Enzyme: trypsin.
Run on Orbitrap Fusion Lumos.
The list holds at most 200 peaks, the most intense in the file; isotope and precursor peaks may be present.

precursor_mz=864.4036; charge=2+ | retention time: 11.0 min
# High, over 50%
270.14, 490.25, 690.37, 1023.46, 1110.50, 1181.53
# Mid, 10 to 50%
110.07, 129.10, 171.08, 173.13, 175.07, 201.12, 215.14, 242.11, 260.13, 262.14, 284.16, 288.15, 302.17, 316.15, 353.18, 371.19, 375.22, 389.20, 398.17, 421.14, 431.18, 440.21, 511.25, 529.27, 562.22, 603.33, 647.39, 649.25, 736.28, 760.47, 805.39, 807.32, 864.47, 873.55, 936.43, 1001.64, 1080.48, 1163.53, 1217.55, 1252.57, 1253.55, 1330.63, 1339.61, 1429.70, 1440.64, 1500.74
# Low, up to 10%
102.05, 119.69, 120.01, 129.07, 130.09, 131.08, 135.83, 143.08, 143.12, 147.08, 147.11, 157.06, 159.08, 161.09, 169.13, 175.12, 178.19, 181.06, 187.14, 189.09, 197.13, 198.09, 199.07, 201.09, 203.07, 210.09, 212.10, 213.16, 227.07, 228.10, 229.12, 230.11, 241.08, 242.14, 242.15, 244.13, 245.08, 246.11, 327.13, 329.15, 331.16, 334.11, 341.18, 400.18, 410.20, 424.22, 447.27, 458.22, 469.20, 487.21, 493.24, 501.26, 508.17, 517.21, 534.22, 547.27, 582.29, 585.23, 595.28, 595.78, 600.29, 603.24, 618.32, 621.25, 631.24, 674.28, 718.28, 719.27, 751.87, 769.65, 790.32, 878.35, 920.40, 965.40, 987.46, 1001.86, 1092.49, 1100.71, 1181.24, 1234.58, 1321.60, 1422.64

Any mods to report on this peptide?
No modification to report.

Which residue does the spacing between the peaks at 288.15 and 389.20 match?
Here the gap is 101.05, a match for threonine (T) with its residue mass of 101.05.

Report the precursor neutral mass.
1726.793 Da, found by subtracting 1.00728 from the m/z and multiplying the difference by 2.

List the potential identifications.
SSITSAASSMDSLDIDK
Probability correct: 99%
Competing matches: nothing close

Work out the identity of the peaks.
1110.50 y_10, 1181.53 y_11, 490.25 y_4, 1023.46 y_9, 270.14 b_3-H2O, 690.37 y_6, 1339.61 y_13, 262.14 y_2, 805.39 y_7, 1440.64 y_14, 936.43 y_8, 1252.57 y_12, 389.20 b_4, 375.22 y_3, 371.19 b_4-H2O, 242.11 TSA-H2O internal, 171.08 TS-H2O internal, 215.14 IT internal, 316.15 DSL internal, 129.10 y_1-H2O, 431.18 DSLD internal, 175.07 b_2, 284.16 SIT-H2O internal, 302.17 SIT internal, 603.33 y_5, 201.12 SI internal, 421.14 SSMD internal, 529.27 b_6-H2O, 1163.53 y_11-H2O, 173.13 SI-CO internal, 260.13 TSA internal, 288.15 b_3, 147.11 y_1, 159.08 SA internal, 197.13 IT-H2O internal, 331.16 TSAA internal, 334.11 SMD internal, 229.12 LD internal, 147.08 a_2, 187.14 IT-CO internal, 458.22 b_5-H2O, 230.11 SAA internal, 189.09 TS internal, 157.06 b_2-H2O, 1092.49 y_10-H2O, 547.27 b_6, 130.09 y_1-NH3, 161.09 TS-CO internal, 1321.60 y_13-H2O, 228.10 ASS-H2O internal, 203.07 DS internal, 1422.64 y_14-H2O, 244.13 y_2-H2O, 143.08 AA internal, 212.10 SAA-H2O internal, 131.08 SA-CO internal, 246.11 ASS internal

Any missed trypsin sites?
Missed cleavages: none.